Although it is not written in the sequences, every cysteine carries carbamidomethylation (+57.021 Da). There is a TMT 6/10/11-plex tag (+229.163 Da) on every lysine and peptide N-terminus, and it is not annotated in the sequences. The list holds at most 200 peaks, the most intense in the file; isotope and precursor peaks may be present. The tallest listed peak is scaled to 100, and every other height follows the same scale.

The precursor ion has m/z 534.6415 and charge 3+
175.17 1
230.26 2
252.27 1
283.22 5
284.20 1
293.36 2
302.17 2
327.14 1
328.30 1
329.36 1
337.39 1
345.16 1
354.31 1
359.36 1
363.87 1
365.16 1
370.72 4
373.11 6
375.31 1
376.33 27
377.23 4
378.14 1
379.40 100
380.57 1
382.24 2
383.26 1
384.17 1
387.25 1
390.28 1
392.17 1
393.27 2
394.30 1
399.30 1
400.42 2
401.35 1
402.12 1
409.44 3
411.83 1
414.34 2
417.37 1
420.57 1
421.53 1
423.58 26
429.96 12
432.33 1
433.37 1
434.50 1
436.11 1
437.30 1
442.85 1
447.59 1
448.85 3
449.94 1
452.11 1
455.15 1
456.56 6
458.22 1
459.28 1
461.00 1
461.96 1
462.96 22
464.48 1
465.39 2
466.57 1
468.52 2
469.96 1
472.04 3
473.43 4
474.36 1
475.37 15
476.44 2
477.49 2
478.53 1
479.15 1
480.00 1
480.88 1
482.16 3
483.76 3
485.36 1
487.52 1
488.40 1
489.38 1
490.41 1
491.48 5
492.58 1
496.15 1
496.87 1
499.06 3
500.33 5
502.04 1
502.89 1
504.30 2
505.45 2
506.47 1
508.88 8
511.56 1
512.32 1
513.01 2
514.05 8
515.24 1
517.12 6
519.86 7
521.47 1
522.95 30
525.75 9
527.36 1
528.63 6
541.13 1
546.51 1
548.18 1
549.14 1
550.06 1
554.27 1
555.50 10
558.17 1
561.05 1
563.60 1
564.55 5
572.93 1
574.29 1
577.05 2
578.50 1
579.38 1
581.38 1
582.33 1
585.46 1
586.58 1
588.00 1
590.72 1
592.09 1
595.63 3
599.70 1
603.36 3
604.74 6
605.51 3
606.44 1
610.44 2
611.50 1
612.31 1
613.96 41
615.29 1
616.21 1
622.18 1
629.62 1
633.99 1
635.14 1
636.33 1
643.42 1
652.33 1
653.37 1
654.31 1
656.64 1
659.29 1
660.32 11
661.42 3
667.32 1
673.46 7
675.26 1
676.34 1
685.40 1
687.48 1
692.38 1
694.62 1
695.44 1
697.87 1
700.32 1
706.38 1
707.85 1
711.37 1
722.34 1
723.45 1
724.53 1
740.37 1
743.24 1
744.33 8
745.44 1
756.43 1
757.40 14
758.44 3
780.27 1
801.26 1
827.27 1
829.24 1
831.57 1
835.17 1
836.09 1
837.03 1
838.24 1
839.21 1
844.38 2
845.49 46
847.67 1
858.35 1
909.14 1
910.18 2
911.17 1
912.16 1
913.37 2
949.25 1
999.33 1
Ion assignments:
y5^2: 379.40
b6: 845.49
b10^2: 613.96
y1: 376.33
b6^2: 423.58
b7-H2O^2: 462.96
y2: 475.37
y5: 757.40
y6^2: 429.96
y4: 660.32
b9-H2O^2: 555.50
b5: 744.33
b4: 673.46
b8^2: 500.33
b9^2: 564.55
y1 M+1: 377.23
y3: 603.36
y5 M+1: 758.44
y4 M+1: 661.42
y2 M+1: 476.44
b6-H2O^2: 414.34
b5 M+1: 745.44
Top candidate: CPSVATPGQVK
How sure: 99%
Also possible: none in contention
PTMs: only the fixed ones; Calculated monoisotopic mass: 1600.9013 Da; Error: +0.9 ppm; Intensity explained: 59%; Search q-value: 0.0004; From protein: E3 ubiquitin-protein ligase RNF14 (RNF14, Q9UBS8); Position in protein: 270-280; Protein's organism: Homo sapiens; Neutral mass: 1600.903 Da; Residues the ladder does not order: C1-V4

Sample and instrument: The sample under study is from Homo sapiens. Cells and islets lysed, FASP digestion, TMT 11-plex labelling, offline basic pH reversed-phase fractionation into 12 fractions; nanoLC (Accucore C18, 2.5 h gradient) on Orbitrap Fusion with multi-notch SPS-MS3 quantification. Sample conditions: run type: fraction series; material: hiPSC-derived pancreatic endocrine cells and adult pancreatic islets (mixed in TMT pool); extract: basic pH reversed-phase peptide fraction. The peptides come from proteins digested with trypsin. MS/MS on Orbitrap Fusion, fragmentation by CID. Fragment masses are of low resolution, good to about 0.5 m/z.